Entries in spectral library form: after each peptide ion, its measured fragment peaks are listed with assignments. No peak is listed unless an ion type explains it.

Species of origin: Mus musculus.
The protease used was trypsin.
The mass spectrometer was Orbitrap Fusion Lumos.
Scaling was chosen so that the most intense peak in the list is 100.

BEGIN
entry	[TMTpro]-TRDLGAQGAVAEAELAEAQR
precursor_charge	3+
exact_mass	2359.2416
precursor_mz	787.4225
mass/charge | int | Ion
---: | ---: | ---:
175.118 | 48 | y1
286.151 | 9 | y2-NH3
305.214 | 38 | tag ion
374.214 | 33 | y3
503.256 | 10 | y4
523.799 | 12 | b7++
543.796 | 15 | b8-NH3++
574.292 | 23 | y5
677.389 | 17 | b3
687.378 | 32 | y6
816.419 | 23 | y7
887.456 | 62 | y8
998.489 | 10 | y9-H2O
1016.498 | 37 | y9
1087.537 | 88 | y10
1103.612 | 48 | b8
1146.652 | 47 | a9
1174.649 | 100 | b9
1186.602 | 28 | y11
1273.717 | 50 | b10
1314.661 | 21 | y13
1344.753 | 41 | b11
1473.797 | 42 | b12
1544.833 | 20 | b13
1570.780 | 10 | y16
1673.874 | 32 | b14
1683.862 | 12 | y17
END
Match confidence: 99%

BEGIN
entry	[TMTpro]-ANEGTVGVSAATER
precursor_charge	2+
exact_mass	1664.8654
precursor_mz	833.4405
mass/charge | int | Ion
---: | ---: | ---:
112.087 | 6 | imm(R-NH3)
158.092 | 11 | y1-NH3
175.119 | 84 | y1
226.118 | 6 | GVS-H2O internal
244.092 | 6 | NE internal
244.129 | 8 | GVS internal
287.135 | 12 | y2-NH3
304.161 | 12 | y2
305.214 | 30 | tag ion
348.257 | 28 | a1
376.251 | 61 | b1
388.182 | 11 | y3-NH3
405.209 | 9 | y3
459.219 | 8 | y4-NH3
462.299 | 7 | a2
476.246 | 17 | y4
490.294 | 27 | b2
547.284 | 14 | y5
591.342 | 17 | a3
619.336 | 36 | b3
634.315 | 23 | y6
676.357 | 19 | b4
733.383 | 12 | y7
749.410 | 11 | a5
759.394 | 14 | b5-H2O
773.376 | 6 | y8-NH3
777.405 | 52 | b5
790.405 | 42 | y8
848.474 | 6 | a6
858.462 | 19 | b6-H2O
876.472 | 27 | b6
889.473 | 27 | y9
933.494 | 53 | b7
990.520 | 14 | y10
1029.533 | 6 | y11-H2O
1032.562 | 26 | b8
1047.541 | 100 | y11
1119.595 | 9 | b9
1158.570 | 9 | y12-H2O
1176.584 | 27 | y12
1261.669 | 8 | b11
1273.603 | 15 | y13-NH3
1290.627 | 58 | y13
END
Match confidence: 99%